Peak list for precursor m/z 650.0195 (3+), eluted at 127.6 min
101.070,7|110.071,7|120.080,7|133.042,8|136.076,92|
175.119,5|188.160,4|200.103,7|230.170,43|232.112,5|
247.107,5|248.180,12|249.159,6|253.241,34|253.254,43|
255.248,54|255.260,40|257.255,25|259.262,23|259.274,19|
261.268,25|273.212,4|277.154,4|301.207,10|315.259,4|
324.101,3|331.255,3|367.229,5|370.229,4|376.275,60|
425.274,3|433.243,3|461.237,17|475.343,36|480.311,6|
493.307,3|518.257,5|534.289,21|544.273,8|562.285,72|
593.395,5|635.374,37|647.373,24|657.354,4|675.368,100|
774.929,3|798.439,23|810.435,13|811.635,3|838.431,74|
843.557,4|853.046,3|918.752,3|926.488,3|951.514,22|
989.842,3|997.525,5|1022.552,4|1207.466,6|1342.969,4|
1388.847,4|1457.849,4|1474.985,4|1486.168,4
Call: (+229.16)-AC(+57.02)TIYLAQYC(+57.02)VK(+229.16)
How sure: 0.99
Alternative assignments: none found
Theoretical neutral mass: 1947.0364 Da | Precursor error: +0.2 ppm | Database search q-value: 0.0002 | Protein: Protein quiver (MGAL_10B041811, A0A8B6E6S8)
What each peak is: 376.275 (y1+), 475.343 (y2+), 635.374 (y3+), 798.439 (y4+), 926.488 (y5+), 997.525 (y6+), 301.207 (b1+), 461.237 (b2+), 562.285 (b3+), 675.368 (b4+), 838.431 (b5+), 951.514 (b6+), 1022.552 (b7+), 544.273 (b3-H2O+), 657.354 (b4-H2O+), 273.212 (a1+), 433.243 (a2+), 534.289 (a3+), 647.373 (a4+), 810.435 (a5+), 200.103 (internal AQ), 249.159 (internal IY-CO), 277.154 (internal IY), 324.101 (internal YC(+57.02)), 101.070 (imm. Q), 133.042 (imm. C(cam)), 136.076 (imm. Y), 230.170 (whole tag)

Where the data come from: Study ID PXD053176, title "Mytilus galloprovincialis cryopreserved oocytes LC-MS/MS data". The sample is from Mytilus galloprovincialis. Conditions of this sample: material: oocytes; multiplexed conditions: seawater control, DMSO 1.5 M, ethylene glycol 1.5 M, each cryoprotectant with flash freezing or monitored slow freezing; fraction: 7. Peptides were produced with trypsin as the protease. Instrument for these spectra: LTQ Orbitrap Elite.